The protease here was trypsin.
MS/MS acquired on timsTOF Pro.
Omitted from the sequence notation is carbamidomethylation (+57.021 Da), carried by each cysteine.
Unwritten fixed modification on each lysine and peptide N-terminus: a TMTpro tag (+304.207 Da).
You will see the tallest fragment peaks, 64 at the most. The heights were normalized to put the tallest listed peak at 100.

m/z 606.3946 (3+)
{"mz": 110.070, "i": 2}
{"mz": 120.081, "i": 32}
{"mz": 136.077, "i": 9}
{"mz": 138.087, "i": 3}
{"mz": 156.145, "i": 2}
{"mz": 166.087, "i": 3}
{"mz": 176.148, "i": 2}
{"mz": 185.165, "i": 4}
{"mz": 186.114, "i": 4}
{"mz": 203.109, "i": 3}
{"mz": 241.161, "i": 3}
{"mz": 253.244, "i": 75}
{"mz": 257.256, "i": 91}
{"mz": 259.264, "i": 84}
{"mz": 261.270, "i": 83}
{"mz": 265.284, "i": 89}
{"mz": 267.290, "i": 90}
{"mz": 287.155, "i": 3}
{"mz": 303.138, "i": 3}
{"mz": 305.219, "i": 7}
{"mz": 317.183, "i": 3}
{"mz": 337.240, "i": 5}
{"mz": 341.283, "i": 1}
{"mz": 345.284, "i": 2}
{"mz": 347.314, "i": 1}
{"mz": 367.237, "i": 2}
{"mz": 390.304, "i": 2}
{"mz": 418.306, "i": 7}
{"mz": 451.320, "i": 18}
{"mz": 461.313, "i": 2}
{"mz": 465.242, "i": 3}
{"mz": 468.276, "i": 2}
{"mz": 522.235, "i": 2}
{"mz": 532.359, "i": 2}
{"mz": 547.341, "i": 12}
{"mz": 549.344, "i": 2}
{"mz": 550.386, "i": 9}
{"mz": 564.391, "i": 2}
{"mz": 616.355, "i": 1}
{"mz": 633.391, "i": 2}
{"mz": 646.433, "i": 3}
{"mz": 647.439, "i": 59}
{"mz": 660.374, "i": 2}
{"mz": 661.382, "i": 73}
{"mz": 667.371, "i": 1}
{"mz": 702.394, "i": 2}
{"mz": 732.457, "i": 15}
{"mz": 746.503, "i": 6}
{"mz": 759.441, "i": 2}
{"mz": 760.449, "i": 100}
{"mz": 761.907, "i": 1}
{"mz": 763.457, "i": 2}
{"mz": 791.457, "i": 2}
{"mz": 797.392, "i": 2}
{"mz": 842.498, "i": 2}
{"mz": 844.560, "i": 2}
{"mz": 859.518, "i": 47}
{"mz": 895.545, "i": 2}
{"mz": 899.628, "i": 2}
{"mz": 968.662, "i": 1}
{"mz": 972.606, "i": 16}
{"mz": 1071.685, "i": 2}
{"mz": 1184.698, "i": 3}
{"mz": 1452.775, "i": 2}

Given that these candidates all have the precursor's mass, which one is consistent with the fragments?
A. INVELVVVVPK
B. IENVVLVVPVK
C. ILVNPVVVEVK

Final answer: B, IENVVLVVPVK.

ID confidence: confident
Labelled peaks: b4 760.449, b3 661.382, y3 647.439, b5 859.518, y1 451.320, b6 972.606, a4 732.457, b2 547.341, y2 550.386, y4 746.503, a1 390.304, b5-17 842.498, b7 1071.685, a3 633.391